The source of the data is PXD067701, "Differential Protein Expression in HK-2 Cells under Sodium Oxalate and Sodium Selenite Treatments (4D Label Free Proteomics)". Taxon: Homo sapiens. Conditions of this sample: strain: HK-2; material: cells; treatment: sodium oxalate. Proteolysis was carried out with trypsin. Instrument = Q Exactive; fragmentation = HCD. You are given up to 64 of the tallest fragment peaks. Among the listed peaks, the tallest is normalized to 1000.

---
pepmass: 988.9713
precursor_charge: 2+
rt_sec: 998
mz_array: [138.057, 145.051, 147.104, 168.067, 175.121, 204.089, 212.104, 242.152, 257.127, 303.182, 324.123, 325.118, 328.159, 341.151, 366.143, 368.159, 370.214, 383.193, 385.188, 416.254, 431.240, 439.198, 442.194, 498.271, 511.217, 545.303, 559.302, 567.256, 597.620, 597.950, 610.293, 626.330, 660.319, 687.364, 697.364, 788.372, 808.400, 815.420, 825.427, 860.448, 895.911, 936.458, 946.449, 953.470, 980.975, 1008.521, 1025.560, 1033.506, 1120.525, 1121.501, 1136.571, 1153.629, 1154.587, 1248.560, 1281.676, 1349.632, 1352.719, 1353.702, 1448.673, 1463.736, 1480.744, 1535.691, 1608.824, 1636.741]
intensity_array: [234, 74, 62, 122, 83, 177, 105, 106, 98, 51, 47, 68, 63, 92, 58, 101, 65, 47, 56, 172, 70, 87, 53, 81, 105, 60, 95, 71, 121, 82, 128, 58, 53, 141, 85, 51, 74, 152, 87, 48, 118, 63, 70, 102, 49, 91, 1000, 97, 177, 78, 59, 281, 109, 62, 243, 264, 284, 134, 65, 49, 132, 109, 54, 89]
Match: NPETSVTQSSSAQDEPATK
Match confidence: confident
Mods: none | Share of listed intensity explained: 23% | Taxon: Homo sapiens | Order not fixed by the main ion series: N1-P2, S11-A12, P16-K19
Marked peaks: b2 = 212.104; b3-NH3 = 324.123; b3 = 341.151; y4 = 416.254; b4 = 442.194; b5-H2O = 511.217; y5 = 545.303; b6-H2O = 610.293; y6 = 660.319; y7 = 788.372; y9 = 946.449; y11 = 1120.525; y12 = 1248.560; y13 = 1349.632; y14 = 1448.673; y15 = 1535.691; y16 = 1636.741
Probably co-isolated: LQQQQAQQPLQQQQQR, 2+, precursor 989.53. Ions: y1 = 175.121; b2 = 242.152; y3 = 431.240; b4 = 498.271; b5 = 626.330; b6 = 697.364; b7 = 825.427; y10 = 1281.676; y13 = 1608.824